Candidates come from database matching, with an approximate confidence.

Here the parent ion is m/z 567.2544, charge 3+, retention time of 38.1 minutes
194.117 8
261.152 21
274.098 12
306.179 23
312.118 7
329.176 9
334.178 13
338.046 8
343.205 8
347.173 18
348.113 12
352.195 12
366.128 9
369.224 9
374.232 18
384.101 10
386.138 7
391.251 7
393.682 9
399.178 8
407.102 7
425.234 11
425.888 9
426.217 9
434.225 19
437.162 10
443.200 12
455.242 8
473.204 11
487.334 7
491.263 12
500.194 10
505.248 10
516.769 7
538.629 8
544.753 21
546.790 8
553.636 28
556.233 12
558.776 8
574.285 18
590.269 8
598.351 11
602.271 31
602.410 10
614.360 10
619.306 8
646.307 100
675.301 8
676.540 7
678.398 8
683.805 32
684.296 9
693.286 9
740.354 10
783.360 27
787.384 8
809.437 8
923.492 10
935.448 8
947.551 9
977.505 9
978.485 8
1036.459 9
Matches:
* (+57.02)-YIYDSAFHPDTGEK (confidence 80%)
Ion assignments: 306.179 a_2, 334.178 b_2, 434.225 y_4, 544.753 y_10++, 602.271 y_11++, 646.307 y_6, 675.301 b_11-H2O++, 683.805 y_12++, 684.296 b_11++, 740.354 y_13++, 783.360 y_7, 1036.459 b_8-H2O

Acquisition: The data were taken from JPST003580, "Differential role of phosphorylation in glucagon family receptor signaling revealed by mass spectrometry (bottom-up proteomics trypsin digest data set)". This sample is of Homo sapiens origin. Sample conditions: strain: FreeStyle 293-F; material: cells; treatment: GIP (1-42); dose: 1 µM; time: 10 min. Digestion enzyme: trypsin.